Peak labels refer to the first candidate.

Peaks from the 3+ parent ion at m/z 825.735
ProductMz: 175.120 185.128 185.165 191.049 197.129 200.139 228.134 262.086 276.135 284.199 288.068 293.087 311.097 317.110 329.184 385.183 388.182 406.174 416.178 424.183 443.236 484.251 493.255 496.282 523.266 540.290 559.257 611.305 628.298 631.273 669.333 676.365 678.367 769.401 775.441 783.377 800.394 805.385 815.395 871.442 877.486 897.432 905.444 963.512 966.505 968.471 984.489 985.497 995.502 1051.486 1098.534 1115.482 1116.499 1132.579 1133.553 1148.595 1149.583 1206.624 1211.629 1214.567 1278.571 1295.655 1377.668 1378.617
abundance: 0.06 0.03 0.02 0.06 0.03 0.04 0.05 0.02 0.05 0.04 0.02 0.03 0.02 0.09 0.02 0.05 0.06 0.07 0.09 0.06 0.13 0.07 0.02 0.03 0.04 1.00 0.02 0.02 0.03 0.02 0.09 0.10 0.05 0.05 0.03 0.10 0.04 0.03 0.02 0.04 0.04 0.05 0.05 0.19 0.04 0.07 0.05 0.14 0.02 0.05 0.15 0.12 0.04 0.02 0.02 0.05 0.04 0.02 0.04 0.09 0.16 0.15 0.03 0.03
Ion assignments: y1 = 175.120, y4 = 443.236, y5 = 540.290, y6 = 669.333, y7 = 783.377, y10 = 1115.482, y11 = 1278.571, b3 = 317.110, b4 = 416.178, b7 = 815.395, b9 = 985.497, b9++ = 493.255, b17++ = 968.471, y5-NH3 = 523.266, y11-CH4SO = 1214.567, y11-NH3++ = 631.273, b8-NH3 = 897.432, b9-H2O++ = 484.251, a4 = 388.182, int AL = 185.128, int M[+15.9949]N = 262.086, int VAL = 284.199
Best candidate: DSNVLDK[+43.0058]VALVYGQM[+15.9949]NEPPGNR (prob. 90%)
Molecular formula: C104H167N31O37S
Calculated mass: 2474.1860 Da
Matched intensity: 56%
Species: Pseudomonas aeruginosa
Neutral mass: 2474.183 Da

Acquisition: Sample: Pseudomonas aeruginosa BWHPSA046. Recorded for this sample: strain: PAO1; material: total cell lysate; extract: streptavidin enrichment of desthiobiotin-clicked proteins. Proteins were proteolysed with trypsin. Instrument used: Q Exactive Plus. Note that fragments of known charge are reported as if singly charged.